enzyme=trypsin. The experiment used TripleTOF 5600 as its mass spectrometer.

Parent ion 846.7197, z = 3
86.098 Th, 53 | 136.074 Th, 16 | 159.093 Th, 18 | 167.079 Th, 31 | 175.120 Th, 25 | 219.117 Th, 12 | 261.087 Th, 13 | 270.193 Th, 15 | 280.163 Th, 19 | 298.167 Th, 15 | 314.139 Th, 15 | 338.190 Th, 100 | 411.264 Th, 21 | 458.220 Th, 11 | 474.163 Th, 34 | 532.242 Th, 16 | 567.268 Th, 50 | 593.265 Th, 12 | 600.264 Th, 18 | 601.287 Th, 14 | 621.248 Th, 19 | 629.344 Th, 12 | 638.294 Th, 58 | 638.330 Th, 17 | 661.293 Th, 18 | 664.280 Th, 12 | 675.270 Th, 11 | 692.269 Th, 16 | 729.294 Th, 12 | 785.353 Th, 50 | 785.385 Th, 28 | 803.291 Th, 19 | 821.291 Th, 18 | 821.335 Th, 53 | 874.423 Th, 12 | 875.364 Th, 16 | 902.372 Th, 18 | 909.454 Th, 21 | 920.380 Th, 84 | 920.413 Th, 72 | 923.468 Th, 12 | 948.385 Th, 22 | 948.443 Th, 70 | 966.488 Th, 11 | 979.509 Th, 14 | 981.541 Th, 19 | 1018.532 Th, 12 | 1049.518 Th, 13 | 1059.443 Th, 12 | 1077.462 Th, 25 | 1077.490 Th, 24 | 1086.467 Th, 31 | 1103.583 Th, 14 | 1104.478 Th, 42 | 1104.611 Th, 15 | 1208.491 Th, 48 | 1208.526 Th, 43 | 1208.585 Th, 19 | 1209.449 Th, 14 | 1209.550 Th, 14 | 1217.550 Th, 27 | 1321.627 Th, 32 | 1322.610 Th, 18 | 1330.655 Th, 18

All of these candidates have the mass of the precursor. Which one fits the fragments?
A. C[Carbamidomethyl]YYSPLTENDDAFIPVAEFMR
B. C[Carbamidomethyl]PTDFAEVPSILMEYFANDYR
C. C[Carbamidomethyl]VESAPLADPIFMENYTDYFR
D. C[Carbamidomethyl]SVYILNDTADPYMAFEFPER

It is B, C[Carbamidomethyl]PTDFAEVPSILMEYFANDYR. Per candidate, the matched b and y ions number 1 for A, 12 for B, 1 for C and 1 for D.

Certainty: near certain, 99%
Ion assignments:
y(1)+	175.120
y(5)+	638.294
y(6)+	785.353
y(8)+	1077.462
y(9)+	1208.491
y(10)++	661.293
b(4)+	474.163
b(6)+	692.269
b(8)+	920.380
b(10)+	1104.478
b(11)+	1217.550
b(12)+	1330.655
y(8)-H2O+	1059.443
b(7)-H2O+	803.291
b(8)-H2O+	902.372
b(10)-H2O+	1086.467
int. PTDFA	532.242
imm. L/I	86.098
imm. Y	136.074